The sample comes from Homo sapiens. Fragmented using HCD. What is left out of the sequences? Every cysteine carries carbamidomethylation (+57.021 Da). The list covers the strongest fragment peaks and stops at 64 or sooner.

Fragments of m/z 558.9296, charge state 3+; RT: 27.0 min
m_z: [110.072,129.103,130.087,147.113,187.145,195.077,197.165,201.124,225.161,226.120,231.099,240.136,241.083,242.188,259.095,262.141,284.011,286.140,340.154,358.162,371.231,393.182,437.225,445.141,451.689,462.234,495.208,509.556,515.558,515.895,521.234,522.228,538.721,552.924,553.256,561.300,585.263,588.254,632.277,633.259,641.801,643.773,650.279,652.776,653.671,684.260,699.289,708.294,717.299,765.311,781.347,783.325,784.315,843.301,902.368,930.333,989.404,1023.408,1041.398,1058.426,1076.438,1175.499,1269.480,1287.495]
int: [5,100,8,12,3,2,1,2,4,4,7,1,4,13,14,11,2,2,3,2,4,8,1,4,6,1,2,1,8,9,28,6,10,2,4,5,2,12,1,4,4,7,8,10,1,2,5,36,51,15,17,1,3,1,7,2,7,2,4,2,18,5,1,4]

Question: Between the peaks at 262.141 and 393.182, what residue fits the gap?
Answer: The residue mass of methionine (M) is 131.040, which matches the gap of 131.041.

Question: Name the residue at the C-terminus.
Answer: Lysine, K.

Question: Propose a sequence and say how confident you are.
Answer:
1) LKEEVSSHDQEMDK (99%)

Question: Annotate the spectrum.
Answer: 110.072 is immonium H, 129.103 is y1-18, 130.087 is y1-17, 147.113 is y1, 225.161 is b2-17, 231.099 is EE-28 internal, 241.083 is EE-18 internal, 242.188 is b2, 259.095 is EE internal, 262.141 is y2, 340.154 is EEV-18 internal, 358.162 is EEV internal, 371.231 is b3, 393.182 is y3, 451.689 is y7(2+), 495.208 is y8(2+), 521.234 is y13(3+), 522.228 is y4, 538.721 is y9(2+), 552.924 is parent-18(3+), 553.256 is parent-17(3+), 588.254 is y10(2+), 632.277 is y5-18, 633.259 is y5-17, 641.801 is b11(2+), 643.773 is y11-18(2+), 650.279 is y5, 652.776 is y11(2+), 708.294 is y12-18(2+), 717.299 is y12(2+), 765.311 is y6, 781.347 is y13(2+), 902.368 is y7, 989.404 is y8, 1058.426 is y9-18, 1076.438 is y9, 1175.499 is y10